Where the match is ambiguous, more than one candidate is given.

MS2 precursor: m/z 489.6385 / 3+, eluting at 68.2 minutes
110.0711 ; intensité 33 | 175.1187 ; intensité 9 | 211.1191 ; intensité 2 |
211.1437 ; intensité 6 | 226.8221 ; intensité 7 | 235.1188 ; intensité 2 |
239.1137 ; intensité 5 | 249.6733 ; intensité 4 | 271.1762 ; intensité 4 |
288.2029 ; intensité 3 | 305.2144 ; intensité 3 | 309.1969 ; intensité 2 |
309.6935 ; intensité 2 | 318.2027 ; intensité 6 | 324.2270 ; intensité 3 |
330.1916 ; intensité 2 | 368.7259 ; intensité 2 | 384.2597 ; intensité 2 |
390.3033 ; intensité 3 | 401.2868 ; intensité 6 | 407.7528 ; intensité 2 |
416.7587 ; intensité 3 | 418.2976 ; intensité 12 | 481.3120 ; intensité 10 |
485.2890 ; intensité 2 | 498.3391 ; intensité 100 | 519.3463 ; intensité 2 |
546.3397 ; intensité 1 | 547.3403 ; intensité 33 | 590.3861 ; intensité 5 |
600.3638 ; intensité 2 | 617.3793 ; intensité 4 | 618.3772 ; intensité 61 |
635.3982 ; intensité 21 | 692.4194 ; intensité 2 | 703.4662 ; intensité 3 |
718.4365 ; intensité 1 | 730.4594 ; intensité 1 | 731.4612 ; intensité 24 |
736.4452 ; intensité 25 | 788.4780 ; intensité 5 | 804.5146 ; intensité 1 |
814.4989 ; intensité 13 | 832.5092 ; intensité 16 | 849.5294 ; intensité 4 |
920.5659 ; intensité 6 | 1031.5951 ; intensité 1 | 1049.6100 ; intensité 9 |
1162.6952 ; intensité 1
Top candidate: [+304.2071]-LEAITHPLIR (high, 99%)
Formula: C61[13C]7H116N16[15N]2O17; Calculated mass: 1465.8941 Da; Precursor error: -0.3 ppm; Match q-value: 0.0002; From protein: Dephospho-CoA kinase (coaE, Q6MIK8); Species: Bdellovibrio bacteriovorus
Interpreted peaks: 175.12 is y_1+ | 288.20 is y_2+ | 401.29 is y_3+ | 498.34 is y_4+ | 249.67 is y_4++ | 635.40 is y_5+ | 318.20 is y_5++ | 736.45 is y_6+ | 368.73 is y_6++ | 849.53 is y_7+ | 920.57 is y_8+ | 1049.61 is y_9+ | 418.30 is b_1+ | 547.34 is b_2+ | 618.38 is b_3+ | 731.46 is b_4+ | 832.51 is b_5+ | 485.29 is b_6++ | 271.18 is y_2-NH3+ | 384.26 is y_3-NH3+ | 481.31 is y_4-NH3+ | 718.44 is y_6-H2O+ | 416.76 is y_7-NH3++ | 1031.60 is y_9-H2O+ | 600.36 is b_3-H2O+ | 814.50 is b_5-H2O+ | 390.30 is a_1+ | 519.35 is a_2+ | 590.39 is a_3+ | 703.47 is a_4+ | 804.51 is a_5+ | 211.12 is internal TH-CO | 211.14 is internal PL | 235.12 is internal HP | 239.11 is internal TH | 324.23 is internal PLI | 110.07 is imm H | 305.21 is intact tag

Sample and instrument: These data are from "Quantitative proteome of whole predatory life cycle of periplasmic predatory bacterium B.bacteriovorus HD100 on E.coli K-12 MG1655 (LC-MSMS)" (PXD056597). Organism of origin: Bdellovibrio bacteriovorus HD100. Conditions of this sample: strain: HD100 and K-12 MG1655; material: cell pellet; genotype: wild type; medium: Ca/HEPES buffer. Proteolytic enzyme: trypsin. The instrument in this experiment was Orbitrap Fusion Lumos.